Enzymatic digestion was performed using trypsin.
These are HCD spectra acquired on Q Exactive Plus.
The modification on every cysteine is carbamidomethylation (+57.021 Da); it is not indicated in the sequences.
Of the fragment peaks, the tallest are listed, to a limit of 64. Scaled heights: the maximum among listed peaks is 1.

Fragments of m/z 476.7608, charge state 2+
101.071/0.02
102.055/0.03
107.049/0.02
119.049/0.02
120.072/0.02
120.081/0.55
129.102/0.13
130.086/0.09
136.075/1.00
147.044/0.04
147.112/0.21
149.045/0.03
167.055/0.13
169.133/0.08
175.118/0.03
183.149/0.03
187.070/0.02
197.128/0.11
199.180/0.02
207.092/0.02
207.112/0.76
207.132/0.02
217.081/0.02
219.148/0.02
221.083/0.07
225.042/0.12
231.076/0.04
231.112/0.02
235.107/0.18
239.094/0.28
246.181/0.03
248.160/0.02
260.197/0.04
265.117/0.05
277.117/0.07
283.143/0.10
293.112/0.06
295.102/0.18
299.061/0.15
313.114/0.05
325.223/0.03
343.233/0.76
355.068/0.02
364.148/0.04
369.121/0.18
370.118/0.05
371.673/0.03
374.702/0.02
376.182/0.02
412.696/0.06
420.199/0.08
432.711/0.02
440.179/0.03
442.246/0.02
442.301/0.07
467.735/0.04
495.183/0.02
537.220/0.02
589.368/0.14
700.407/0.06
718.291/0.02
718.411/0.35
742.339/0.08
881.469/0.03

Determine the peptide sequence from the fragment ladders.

The precursor's neutral mass is 951.507 Da, given m/z 476.7608 and charge 2+.

Starting from water plus a proton (19.018), the y series reads from the C-terminus:
y1 147.112: +128.094 = K
y2 246.181: +99.069 = V
y3 343.233: +97.052 = P
y4 442.301: +99.068 = V
y5 589.368: +147.067 = F
y6 718.411: +129.043 = E
y7 881.469: +163.058 = Y
The gap from the last y ion to the whole peptide (MH+) is 71.05, which corresponds to A

b ladder, read from the N-terminal end, beginning with a proton (1.007):
b2 235.107: +234.100 = possibly A + Y, or F + S, or H + P (order not shown)
b3 364.148: +129.041 = E

The matching sequence is AYEFVPVK, which has a calculated mass of 951.507 Da.

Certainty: 99%
Peak labels: 102.055 -> immonium E; 120.081 -> immonium F; 129.102 -> y1-H2O; 130.086 -> y1-NH3; 136.075 -> immonium Y; 147.112 -> y1; 169.133 -> int(VP-CO); 197.128 -> int(VP); 207.112 -> a2; 235.107 -> b2; 246.181 -> y2; 265.117 -> int(YE-CO); 277.117 -> int(EF); 293.112 -> int(YE); 325.223 -> y3-H2O; 343.233 -> y3; 364.148 -> b3; 440.179 -> int(YEF); 442.301 -> y4; 589.368 -> y5; 700.407 -> y6-H2O; 718.411 -> y6; 881.469 -> y7